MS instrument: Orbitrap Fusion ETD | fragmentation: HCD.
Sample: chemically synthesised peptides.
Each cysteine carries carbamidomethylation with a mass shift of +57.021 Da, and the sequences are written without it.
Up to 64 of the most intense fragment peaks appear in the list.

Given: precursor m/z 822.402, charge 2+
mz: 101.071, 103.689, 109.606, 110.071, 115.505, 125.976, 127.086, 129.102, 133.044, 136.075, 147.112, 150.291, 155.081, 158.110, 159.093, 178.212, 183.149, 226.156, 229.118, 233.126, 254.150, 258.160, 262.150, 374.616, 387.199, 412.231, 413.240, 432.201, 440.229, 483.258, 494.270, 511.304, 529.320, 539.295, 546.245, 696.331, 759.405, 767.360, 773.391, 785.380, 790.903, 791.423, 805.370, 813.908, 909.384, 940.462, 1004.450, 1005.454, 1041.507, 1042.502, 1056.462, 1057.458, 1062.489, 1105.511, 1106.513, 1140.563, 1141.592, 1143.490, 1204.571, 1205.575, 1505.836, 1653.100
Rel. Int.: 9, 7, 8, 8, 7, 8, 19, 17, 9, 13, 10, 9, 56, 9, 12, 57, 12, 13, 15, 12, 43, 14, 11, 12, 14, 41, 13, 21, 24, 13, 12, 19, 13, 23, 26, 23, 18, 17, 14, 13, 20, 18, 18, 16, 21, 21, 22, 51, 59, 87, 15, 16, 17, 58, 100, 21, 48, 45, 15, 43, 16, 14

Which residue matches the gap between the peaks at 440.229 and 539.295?
The interval measures 99.066 and matches valine (V), residue mass 99.068.

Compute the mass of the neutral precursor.
1642.789 Da, i.e. (m/z − 1.00728) × 2.

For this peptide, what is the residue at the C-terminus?
Arginine (R)

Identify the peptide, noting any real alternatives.
GPVWVTGSSQVHM[Oxidation]SR
Confidence: near certain, 99%
Alternative assignments: none

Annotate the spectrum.
262.150  y2
546.245  y4
1004.450  y9
1105.511  y10
1204.571  y11
155.081  b2
254.150  b3
440.229  b4
539.295  b5
940.462  y9-64
1041.507  y10-64
1140.563  y11-64
785.380  y14-17^2
127.086  a2
226.156  a3
412.231  a4
511.304  a5
387.199  internal-WVT
101.071  immonium Q
110.071  immonium H
159.093  immonium W
413.240  a4 isotope